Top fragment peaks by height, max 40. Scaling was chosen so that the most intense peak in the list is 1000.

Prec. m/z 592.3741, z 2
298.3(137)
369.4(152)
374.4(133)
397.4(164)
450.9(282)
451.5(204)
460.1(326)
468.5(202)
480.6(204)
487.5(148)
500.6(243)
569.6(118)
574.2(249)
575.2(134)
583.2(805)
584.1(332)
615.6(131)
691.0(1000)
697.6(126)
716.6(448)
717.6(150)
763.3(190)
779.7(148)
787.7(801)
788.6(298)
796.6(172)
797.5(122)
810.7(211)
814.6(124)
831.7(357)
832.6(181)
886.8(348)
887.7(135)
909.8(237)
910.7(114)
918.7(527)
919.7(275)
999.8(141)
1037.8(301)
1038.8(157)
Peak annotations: 374.4 -> y3+ +VQK, 487.5 -> y4+ +L, 615.6 -> y5+ +Q, 716.6 -> y6+ +T, 787.7 -> y7+ +A, 886.8 -> y8+ +V, 999.8 -> y9+ +L, 500.6 -> y9++, 298.3 -> b3+ +LAL, 397.4 -> b4+ +V, 468.5 -> b5+ +A, 569.6 -> b6+ +T, 697.6 -> b7+ +Q, 810.7 -> b8+ +L, 909.8 -> b9+ +V, 1037.8 -> b10+ +Q, 369.4 -> a4+, 583.2 -> precursor-H2O++, 717.6 -> y6+ iso1, 788.6 -> y7+ iso1, 887.7 -> y8+ iso1, 910.7 -> b9+ iso1, 1038.8 -> b10+ iso1
Proposed peptide: LALVATQLVQK (99%)
Elemental formula: C54H98N14O15
Share of listed intensity explained: 54%
Bond coverage: 9 of 10
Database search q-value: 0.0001
Organism: Selaginella moellendorffii

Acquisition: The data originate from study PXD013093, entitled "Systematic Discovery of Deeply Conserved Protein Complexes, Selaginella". The sample comes from Selaginella moellendorffii. Recorded for this sample: run type: fraction series; material: green tissue; extract: native protein extract, size exclusion chromatography; fraction: SEC fraction 26. Enzyme: trypsin. Instrument for these spectra: Orbitrap Fusion Lumos. Fragment tolerance: 0.5 m/z.